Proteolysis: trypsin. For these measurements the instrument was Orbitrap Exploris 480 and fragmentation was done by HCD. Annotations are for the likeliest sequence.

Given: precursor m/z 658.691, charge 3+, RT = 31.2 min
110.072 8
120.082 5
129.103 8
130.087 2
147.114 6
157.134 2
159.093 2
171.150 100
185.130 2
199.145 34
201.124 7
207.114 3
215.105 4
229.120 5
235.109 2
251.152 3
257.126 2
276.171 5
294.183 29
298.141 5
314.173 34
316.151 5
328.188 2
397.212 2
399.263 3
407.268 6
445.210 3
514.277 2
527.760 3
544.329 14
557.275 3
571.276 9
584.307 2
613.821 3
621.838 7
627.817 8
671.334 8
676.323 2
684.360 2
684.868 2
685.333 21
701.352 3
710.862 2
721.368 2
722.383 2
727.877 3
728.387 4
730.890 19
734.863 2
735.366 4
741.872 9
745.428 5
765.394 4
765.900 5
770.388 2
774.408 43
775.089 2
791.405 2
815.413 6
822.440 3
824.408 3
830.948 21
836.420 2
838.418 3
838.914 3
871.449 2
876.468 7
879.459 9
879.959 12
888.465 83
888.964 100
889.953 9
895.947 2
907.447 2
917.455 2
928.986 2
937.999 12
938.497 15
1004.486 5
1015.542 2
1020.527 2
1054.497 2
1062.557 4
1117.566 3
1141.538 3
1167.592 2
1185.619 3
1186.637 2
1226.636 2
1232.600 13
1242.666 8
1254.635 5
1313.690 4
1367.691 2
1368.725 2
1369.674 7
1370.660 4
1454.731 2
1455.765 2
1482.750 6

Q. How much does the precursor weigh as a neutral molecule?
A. 1973.051 Da, calculated as (m/z − 1.00728) × 3.

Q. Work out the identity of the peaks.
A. imm H at 110.072 | imm F at 120.082 | y1-H2O at 129.103 | y1-NH3 at 130.087 | y1 at 147.114 | internal-LA-CO at 157.134 | a2 at 171.150 | internal-LA at 185.130 | b2 at 199.145 | internal-LS at 201.124 | internal-SF-CO at 207.114 | internal-VD at 215.105 | internal-DL at 229.120 | internal-SF at 235.109 | internal-HI at 251.152 | y2-H2O at 276.171 | y2 at 294.183 | internal-DLS-H2O at 298.141 | b3 at 314.173 | internal-DLS at 316.151 | internal-VDL at 328.188 | y3 at 407.268 | y4 at 544.329 | y11^2+ at 621.838 | y13-NH3^2+ at 722.383 | y13^2+ at 730.890 | y14-H2O^2+ at 765.394 | y14-NH3^2+ at 765.900 | y6-H2O at 770.388 | y14^2+ at 774.408 | y15-NH3^2+ at 822.440 | y15^2+ at 830.948 | y16-H2O^2+ at 879.459 | y16-H2O^2+ M+1 at 879.959 | y16^2+ at 888.465 | y16^2+ M+1 at 888.964 | y17-H2O^2+ at 928.986 | y17^2+ at 937.999 | y17^2+ M+1 at 938.497 | y8 at 1015.542 | y11 at 1242.666

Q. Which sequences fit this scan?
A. VVDLSFAGGLAREDHIFK
Chance of being right: 0.99
Other contenders: none